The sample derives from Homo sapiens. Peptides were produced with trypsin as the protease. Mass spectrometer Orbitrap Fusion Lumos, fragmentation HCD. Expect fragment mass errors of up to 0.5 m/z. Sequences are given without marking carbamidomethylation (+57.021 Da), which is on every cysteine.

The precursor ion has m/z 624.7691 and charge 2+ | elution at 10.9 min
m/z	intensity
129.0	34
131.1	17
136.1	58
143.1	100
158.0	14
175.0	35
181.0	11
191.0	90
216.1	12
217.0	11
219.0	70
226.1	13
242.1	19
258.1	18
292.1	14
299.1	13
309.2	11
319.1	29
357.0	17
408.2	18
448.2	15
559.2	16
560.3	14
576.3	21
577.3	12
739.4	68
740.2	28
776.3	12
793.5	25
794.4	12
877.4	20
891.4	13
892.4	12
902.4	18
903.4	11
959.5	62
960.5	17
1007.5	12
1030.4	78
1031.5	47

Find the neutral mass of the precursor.
Evaluating 2 × (m/z − 1.00728) gives 1247.524 Da.

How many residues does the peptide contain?
It has 11 residues.

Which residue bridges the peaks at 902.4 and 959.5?
The interval measures 57.1 and matches glycine (G), residue mass 57.0.

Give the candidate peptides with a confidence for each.
SMAGYYQESGR (prob. 99%)

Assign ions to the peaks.
191.0 is a2; 1030.4 is y9; 219.0 is b2; 739.4 is y6; 959.5 is y8; 136.1 is Imm-Y; 1031.5 is y9 M+1; 175.0 is y1; 319.1 is y3 or a4; 740.2 is y6 M+1; 576.3 is y5; 902.4 is y7; 960.5 is y8 M+1; 559.2 is y5-17; 448.2 is y4; 158.0 is y1-17; 903.4 is y7 M+1

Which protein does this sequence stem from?
ATP-dependent DNA helicase Q5 (RECQL5, O94762), residues 339 to 349.

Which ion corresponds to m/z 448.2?
The peak at m/z 448.2 belongs to y4, i.e. the last 4 residues (ESGR), charge 1+.

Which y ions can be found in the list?
y1, y4, y5, y6, y7, y8 and y9.